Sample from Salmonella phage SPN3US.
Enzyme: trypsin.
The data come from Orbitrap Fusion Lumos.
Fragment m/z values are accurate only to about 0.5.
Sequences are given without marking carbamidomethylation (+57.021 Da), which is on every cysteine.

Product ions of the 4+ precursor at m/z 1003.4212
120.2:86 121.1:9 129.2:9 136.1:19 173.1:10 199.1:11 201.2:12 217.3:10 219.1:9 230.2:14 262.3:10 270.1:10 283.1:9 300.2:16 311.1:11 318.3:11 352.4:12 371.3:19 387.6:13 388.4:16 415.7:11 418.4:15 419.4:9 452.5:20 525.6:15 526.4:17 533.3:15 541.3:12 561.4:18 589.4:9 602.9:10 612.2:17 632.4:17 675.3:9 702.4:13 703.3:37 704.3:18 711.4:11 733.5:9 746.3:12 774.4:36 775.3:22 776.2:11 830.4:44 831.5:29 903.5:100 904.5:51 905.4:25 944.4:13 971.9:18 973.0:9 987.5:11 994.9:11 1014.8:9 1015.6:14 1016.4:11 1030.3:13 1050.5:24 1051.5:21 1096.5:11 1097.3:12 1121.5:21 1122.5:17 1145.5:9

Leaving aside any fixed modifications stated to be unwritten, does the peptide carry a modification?
Yes, the peptide bears oxidation on M16.

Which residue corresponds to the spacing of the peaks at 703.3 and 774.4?
Between the peaks lies a gap of 71.1, matching alanine (A), for which the residue mass is 71.0.

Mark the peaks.
262.3 is y(2); 418.4 is y(3); 533.3 is y(4); 733.5 is y(6); 830.4 is y(7); 944.4 is y(8); 1015.6 is y(9); 1096.5 is y(18)^2; 371.3 is b(3); 632.4 is b(5); 703.3 is b(6); 352.4 is b(6)^2; 774.4 is b(7); 903.5 is b(8); 452.5 is b(8)^2; 1050.5 is b(9); 1121.5 is b(10); 561.4 is b(10)^2; 120.2 is imm(F); 136.1 is imm(Y); 704.3 is b(6)+i; 775.3 is b(7)+i; 831.5 is y(7)+i; 904.5 is b(8)+i; 1016.4 is y(9)+i; 1122.5 is b(10)+i

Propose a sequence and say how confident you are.
RVDTCAAEFATDTAYM[Oxidation]YSTYEDECEANPSIDRDK
Assignment confidence: 99%

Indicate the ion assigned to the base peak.
m/z 903.5 is assigned as b(8), that is, the first 8 residues (RVDTCAAE), charge 1+.